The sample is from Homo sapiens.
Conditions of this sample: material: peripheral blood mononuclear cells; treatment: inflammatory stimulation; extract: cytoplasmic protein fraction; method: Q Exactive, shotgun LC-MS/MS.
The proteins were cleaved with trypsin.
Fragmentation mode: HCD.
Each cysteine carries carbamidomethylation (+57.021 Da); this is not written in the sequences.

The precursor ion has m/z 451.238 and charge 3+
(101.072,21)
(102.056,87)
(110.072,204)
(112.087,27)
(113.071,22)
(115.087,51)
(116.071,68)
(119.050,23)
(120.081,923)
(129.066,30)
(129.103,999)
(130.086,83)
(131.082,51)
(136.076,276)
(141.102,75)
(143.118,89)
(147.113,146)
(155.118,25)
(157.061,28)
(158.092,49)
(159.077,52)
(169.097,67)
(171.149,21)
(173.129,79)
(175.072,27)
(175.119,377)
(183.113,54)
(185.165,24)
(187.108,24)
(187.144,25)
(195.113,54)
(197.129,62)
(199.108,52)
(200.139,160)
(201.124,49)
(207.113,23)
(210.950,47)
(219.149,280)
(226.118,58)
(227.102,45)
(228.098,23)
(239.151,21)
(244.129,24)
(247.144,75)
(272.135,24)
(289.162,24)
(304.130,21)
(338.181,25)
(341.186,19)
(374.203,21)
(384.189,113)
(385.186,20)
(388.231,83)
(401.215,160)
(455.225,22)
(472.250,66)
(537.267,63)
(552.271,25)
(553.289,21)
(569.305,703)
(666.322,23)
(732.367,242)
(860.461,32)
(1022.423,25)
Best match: VFSSAKYPAPER [0.99]
Molecular formula: C62H94N16O18
Explained intensity: 60%
Stretches of unproven order: V1-F2, S3-A5, P10-E11
Matched peaks: 102.056 [Imm-E] | 112.087 [Imm-R-NH3] | 120.081 [Imm-F] | 131.082 [internal-SA-CO] | 136.076 [Imm-Y] | 141.102 [internal-PA-CO] | 157.061 [internal-SS-H2O] | 158.092 [y1-NH3] | 159.077 [internal-SA] | 169.097 [internal-PA] | 175.072 [internal-SS] | 175.119 [y1] | 199.108 [internal-PE-CO] | 200.139 [internal-AK] | 219.149 [a2] | 227.102 [internal-PE] | 247.144 [b2] | 374.203 [internal-SSAK] | 384.189 [y3-NH3] | 401.215 [y3] | 455.225 [y4-NH3] | 472.250 [y4] | 552.271 [y5-NH3] | 553.289 [y10++] | 569.305 [y5] | 732.367 [y6] | 860.461 [y7]